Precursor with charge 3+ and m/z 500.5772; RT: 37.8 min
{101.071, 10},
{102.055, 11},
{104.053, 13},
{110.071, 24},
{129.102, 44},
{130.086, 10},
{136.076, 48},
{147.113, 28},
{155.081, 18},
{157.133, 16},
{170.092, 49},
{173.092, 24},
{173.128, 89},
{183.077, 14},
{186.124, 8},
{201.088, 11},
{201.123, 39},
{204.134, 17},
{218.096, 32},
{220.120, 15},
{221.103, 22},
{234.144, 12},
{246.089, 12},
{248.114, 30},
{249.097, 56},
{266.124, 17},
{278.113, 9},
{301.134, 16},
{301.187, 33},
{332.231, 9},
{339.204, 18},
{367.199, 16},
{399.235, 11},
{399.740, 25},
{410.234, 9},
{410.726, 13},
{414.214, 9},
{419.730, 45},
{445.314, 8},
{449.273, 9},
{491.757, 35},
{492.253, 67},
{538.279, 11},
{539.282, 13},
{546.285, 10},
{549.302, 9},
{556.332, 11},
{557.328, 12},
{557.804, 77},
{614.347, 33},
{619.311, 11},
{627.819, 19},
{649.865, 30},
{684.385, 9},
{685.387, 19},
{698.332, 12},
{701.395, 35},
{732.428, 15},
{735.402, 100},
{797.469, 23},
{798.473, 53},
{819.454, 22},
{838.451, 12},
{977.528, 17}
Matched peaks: 147.113 is y1; 204.134 is y2; 332.231 is y3; 445.314 is y4; 732.428 is y7; 819.454 is y8; 410.234 is y8(2+); 977.528 is y10; 546.285 is y11(2+); 627.819 is y12(2+); 246.089 is b2; 129.102 is y1-H2O; 130.086 is y1-NH3; 186.124 is y2-H2O; 557.328 is y5-NH3; 619.311 is y12-NH3(2+); 218.096 is a2; 102.055 is imm E; 104.053 is imm M; 136.076 is imm Y
Call: NMYNGTSGTELKGK (prob. 0.99)
Calculated mass: 1498.7086 Da | Mass error: +0.8 ppm | Observed mass: 1498.710 Da

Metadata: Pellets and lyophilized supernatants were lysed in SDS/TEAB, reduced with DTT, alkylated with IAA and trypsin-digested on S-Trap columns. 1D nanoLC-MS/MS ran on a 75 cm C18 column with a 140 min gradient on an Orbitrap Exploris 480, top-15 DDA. The sample was digested using trypsin. The fragmentation method was HCD, and the measurements were made on Orbitrap Exploris 480.